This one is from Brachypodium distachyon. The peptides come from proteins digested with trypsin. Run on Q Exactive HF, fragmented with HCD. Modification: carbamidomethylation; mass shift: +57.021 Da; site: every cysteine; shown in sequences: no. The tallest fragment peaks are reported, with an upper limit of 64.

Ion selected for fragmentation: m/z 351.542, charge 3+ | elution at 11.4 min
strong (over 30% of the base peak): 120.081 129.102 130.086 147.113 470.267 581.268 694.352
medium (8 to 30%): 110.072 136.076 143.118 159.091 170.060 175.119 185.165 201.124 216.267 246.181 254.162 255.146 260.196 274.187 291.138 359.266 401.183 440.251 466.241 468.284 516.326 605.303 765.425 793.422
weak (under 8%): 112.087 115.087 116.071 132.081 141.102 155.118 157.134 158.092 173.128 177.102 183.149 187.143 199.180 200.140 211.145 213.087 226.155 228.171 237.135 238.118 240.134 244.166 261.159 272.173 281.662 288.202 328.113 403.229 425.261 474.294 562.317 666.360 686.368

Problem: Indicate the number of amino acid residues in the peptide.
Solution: The peptide is 9 residues long.

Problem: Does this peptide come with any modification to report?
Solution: No, nothing to report.

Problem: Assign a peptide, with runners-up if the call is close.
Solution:
1) LPRPDDLVK | very strong, 99%

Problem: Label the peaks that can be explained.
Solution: imm(R-NH3) at 112.087, y1-H2O at 129.102, y1-NH3 at 130.086, y1 at 147.113, b3-H2O²⁺ at 175.119, a2 at 183.149, b2 at 211.145, y2-H2O at 228.171, y2 at 246.181, internal PDD at 328.113, y3 at 359.266, internal PRPD at 466.241, y8²⁺ at 470.267, y4 at 474.294, internal PRPDD at 581.268, a6 at 666.360, y6 at 686.368, b6 at 694.352

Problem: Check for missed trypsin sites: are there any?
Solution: No site was missed.

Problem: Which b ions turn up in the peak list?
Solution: b2 and b6.

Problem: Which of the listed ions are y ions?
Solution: y1, y2, y3, y4, y6 and y8.

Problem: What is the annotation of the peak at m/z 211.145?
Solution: At m/z 211.145 the ion is b2, which denotes the first 2 residues (LP), charge 1+.